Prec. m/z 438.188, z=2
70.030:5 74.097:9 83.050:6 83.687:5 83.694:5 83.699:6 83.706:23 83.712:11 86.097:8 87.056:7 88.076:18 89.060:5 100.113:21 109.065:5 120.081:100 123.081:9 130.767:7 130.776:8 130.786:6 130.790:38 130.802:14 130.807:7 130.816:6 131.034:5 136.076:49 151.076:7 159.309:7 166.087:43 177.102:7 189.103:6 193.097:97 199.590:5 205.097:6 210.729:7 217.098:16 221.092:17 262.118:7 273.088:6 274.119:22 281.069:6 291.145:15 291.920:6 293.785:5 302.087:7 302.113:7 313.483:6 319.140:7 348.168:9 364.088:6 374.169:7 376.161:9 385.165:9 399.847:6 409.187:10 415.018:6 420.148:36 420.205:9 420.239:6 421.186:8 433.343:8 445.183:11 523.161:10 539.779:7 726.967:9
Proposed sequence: FGGGYGGGGF (low, 55%)
Neutral mass: 874.361 Da
Assigned peaks: {"y1": 166.087, "b2": 205.097, "b3": 262.118, "b4": 319.140, "a2": 177.102, "a4": 291.145, "immonium F": 120.081, "immonium Y": 136.076}

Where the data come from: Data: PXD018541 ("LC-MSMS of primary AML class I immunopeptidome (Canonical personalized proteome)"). Sample species: Homo sapiens. Experimental condition: material: leukemic blasts; clinical group: acute myeloid leukemia; extract: MHC class I peptides. Enzyme field: none; sample not digested. The data come from Q Exactive HF.